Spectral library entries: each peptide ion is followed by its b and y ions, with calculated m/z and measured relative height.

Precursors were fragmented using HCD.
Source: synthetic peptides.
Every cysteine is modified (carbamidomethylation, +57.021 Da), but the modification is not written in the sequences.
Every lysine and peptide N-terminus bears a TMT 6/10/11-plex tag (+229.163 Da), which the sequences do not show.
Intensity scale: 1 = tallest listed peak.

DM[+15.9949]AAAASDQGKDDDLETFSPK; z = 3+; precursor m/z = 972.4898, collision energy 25
{345.1971, 0.22} "b1",
{473.3285, 0.67} "y2",
{560.3605, 0.33} "y3",
{808.4766, 0.22} "y5",
{818.4061, 0.44} "b12^2",
{875.9196, 0.56} "b13^2",
{933.4330, 1.00} "b14^2",
{937.5192, 0.22} "y6",
{969.5146, 0.67} "y13^2",
{978.4400, 0.56} "b8",
{989.9750, 0.11} "b15^2",
{1050.6033, 0.67} "y7",
{1054.4963, 0.33} "b16^2",
{1106.0627, 0.22} "y16^2",
{1141.5813, 0.11} "y17^2",
{1165.6302, 0.33} "y8",
{1178.5544, 0.22} "b18^2",
{1222.0704, 0.22} "b19^2",
{1280.6571, 0.22} "y9"

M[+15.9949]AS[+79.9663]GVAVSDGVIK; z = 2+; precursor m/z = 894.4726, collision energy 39
{376.2757, 1.00} "y1",
{377.2056, 0.22} "b1",
{448.2427, 0.08} "b2",
{489.3598, 0.43} "y2",
{588.4282, 0.06} "y3",
{645.4497, 0.88} "y4",
{760.4766, 0.10} "y5",
{771.3309, 0.03} "b5",
{842.3681, 0.02} "b6",
{847.5087, 0.29} "y6",
{941.4365, 0.01} "b7",
{946.5771, 0.10} "y7",
{1017.6142, 0.15} "y8",
{1116.6826, 0.02} "y9",
{1173.7041, 0.07} "y10"

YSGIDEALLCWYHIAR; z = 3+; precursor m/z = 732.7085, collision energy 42
{175.1190, 0.33} "y1",
{246.1561, 0.24} "y2",
{248.6532, 0.09} "y4^2",
{330.1848, 0.02} "y5^2",
{359.2401, 0.22} "y3",
{393.2336, 0.22} "b1",
{480.2656, 0.18} "b2",
{496.2990, 0.36} "y4",
{503.2398, 0.04} "y7^2",
{537.2870, 0.52} "b3",
{559.7819, 0.01} "y8^2",
{650.3711, 0.45} "b4",
{659.3624, 0.34} "y5",
{765.3980, 1.00} "b5",
{845.4417, 0.29} "y6",
{894.4406, 0.75} "b6",
{965.4777, 0.59} "b7",
{1005.4724, 0.36} "y7",
{1078.5618, 0.15} "b8",
{1118.5564, 0.18} "y8",
{1191.6459, 0.03} "b9",
{1231.6405, 0.05} "y9",
{1302.6776, 0.02} "y10"